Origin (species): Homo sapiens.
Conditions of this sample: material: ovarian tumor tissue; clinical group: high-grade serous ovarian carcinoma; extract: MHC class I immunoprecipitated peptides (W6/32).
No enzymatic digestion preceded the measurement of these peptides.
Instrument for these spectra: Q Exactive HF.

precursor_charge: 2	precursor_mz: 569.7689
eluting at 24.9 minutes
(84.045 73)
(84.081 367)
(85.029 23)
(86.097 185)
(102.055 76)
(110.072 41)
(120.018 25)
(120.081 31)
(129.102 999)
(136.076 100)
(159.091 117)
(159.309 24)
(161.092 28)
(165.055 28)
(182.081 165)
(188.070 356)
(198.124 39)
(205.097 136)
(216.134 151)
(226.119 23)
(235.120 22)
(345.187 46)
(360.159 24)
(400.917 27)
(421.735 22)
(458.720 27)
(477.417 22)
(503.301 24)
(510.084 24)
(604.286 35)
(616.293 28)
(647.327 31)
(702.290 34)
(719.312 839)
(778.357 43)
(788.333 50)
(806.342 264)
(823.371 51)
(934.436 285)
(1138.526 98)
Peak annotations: 84.045 = imm(Q-NH3), 84.081 = imm(K-NH3), 159.091 = imm(W), 161.092 = a2, 205.097 = y1, 345.187 = b3, 360.159 = b6^2, 458.720 = b8-H2O^2, 604.286 = b5, 702.290 = b6-NH3, 719.312 = b6, 788.333 = b7-H2O, 806.342 = b7, 934.436 = b8, 1138.526 = precursor
Proposed peptide: TSRQMDSKW
Confidence: 99%
Theoretical neutral mass: 1137.5237 Da; Mass error: -0.4 ppm; Bonds covered: 5 of 8; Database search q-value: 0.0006; Source protein: Unconventional myosin-Ie (MYO1E, Q12965); Observed mass: 1137.523 Da; Residues whose order the peaks leave open: T1-R3, Q4-M5